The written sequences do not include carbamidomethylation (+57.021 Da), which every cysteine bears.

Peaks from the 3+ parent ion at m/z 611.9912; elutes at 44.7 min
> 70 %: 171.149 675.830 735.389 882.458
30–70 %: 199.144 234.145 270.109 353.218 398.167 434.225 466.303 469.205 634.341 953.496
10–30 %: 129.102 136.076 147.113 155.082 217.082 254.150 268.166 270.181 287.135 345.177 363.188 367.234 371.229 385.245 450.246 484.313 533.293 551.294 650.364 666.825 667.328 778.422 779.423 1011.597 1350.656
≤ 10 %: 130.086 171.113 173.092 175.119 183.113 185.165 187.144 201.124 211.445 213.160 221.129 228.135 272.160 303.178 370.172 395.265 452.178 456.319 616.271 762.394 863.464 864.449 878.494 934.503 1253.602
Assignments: 129.102 y(1)-H2O, 130.086 y(1)-NH3, 147.113 y(1), 155.082 internal PG, 171.113 internal VA, 171.149 a(2), 173.092 y(3)-H2O 2+, 183.113 internal TV-H2O, 199.144 b(2), 201.124 internal TV, 234.145 y(2), 254.150 internal VAT-H2O, 268.166 internal IPG, 270.109 internal PGD, 270.181 b(3), 272.160 internal VAT, 345.177 y(3)-H2O, 353.218 b(4)-H2O, 363.188 y(3), 371.229 b(4), 385.245 internal VATI, 398.167 internal PGDQ, 434.225 y(4), 456.319 a(5), 466.303 b(5)-H2O, 469.205 internal PGDQA, 484.313 b(5), 533.293 y(5), 616.271 internal PGDQAF, 634.341 y(6), 666.825 y(13)-H2O 2+, 667.328 y(13)-H2O 2+ 13C, 675.830 y(13) 2+, 735.389 y(7), 863.464 b(9)-H2O, 864.449 b(9)-NH3, 882.458 y(8), 934.503 b(10)-H2O, 953.496 y(9), 1253.602 y(12), 1350.656 y(13)
Best candidate: VVATIPGDQAFTTVAESK
Confidence: 0.99
PTMs: none
Molecular formula: C81H132N20O28
Error: -0.1 ppm
Intensity explained: 80%
Bond coverage: 14 of 17
Species: Cupriavidus necator
Looks chimeric with: TDETDGYTAVQVTFGAR, charge 3, m/z 610.96; its peaks: 175.119 y(1), 217.082 b(2), 303.178 y(3), 450.246 y(4), 551.294 y(5), 650.364 y(6), 778.422 y(7)

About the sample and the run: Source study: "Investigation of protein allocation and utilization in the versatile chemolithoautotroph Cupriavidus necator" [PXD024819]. Origin (species): Cupriavidus necator H16. Sample details: strain: H16 (DSM 428); genome: GCA_000009285.2; material: whole cells; setting: chemostat steady state; medium: minimal medium, ammonium limitation (fructose carbon source); dilution rate: 0.25 per hour. Peptides were produced with trypsin as the protease. Mass spectrometer: Q Exactive HF. Fragmentation method: HCD.